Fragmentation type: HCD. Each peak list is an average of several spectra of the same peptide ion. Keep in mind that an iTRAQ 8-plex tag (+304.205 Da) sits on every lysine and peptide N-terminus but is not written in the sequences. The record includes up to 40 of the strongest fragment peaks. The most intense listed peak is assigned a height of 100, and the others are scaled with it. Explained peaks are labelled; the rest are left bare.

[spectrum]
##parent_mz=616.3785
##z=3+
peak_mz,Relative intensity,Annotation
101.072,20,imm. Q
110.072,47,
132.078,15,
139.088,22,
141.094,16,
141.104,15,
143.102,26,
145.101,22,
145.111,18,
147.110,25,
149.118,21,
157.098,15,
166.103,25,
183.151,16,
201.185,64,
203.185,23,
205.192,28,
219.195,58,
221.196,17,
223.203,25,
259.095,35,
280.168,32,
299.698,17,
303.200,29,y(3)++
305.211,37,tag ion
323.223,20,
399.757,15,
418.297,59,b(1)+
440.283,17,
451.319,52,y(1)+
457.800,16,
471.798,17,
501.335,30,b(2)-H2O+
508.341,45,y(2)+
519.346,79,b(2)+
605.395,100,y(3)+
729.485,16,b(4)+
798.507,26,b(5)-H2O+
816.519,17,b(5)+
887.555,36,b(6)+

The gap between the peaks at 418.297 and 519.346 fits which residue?
Observed difference: 101.049. Matching residue: threonine (T). Residue mass: 101.048.

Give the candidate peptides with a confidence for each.
* ITPISALNQPGK (confidence 99%)

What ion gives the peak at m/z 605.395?
Identity of m/z 605.395: y(3)+ - the last 3 residues (PGK), charge 1+.